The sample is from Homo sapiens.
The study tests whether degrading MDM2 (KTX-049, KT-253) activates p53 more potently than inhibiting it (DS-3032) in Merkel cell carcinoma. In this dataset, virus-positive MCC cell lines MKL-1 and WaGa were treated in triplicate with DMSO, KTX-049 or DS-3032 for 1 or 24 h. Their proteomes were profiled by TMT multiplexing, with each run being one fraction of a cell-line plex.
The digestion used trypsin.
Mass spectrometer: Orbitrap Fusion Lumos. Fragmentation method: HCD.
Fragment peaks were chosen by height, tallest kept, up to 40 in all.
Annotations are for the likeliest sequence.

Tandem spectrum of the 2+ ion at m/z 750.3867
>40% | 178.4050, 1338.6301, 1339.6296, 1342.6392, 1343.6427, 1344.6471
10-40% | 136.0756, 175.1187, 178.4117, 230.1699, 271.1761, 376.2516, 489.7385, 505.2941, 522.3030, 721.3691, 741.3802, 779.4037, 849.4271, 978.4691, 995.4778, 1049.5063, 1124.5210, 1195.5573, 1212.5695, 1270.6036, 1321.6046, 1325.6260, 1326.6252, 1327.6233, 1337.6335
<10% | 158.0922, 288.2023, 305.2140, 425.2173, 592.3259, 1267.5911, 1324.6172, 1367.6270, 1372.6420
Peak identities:
175.1187: y1 +R
288.2023: y2 +L
522.3030: y4 +AY
779.4037: y6 +QE
995.4778: y8 +SE
1124.5210: y9 +E
376.2516: b1 +[TMTpro]-A
505.2941: b2 +E
592.3259: b3 +S
721.3691: b4 +E
849.4271: b5 +Q
978.4691: b6 +E
1049.5063: b7 +A
1212.5695: b8 +Y
158.0922: y1-NH3
271.1761: y2-NH3
741.3802: precursor-H2O 2+
136.0756: Imm-Y
305.2140: whole tag
First choice: [TMTpro]-AESEQEAYLR
Match confidence: confident
Also possible: none in contention
Theoretical neutral mass: 1498.7588 Da; Mass error: +0.0 ppm; Explained intensity: 32%; Cleavages seen: 9 of 9; From protein: Diablo IAP-binding mitochondrial protein (DIABLO, Q9NR28); Measured neutral mass: 1498.759 Da; Stretches of unproven order: none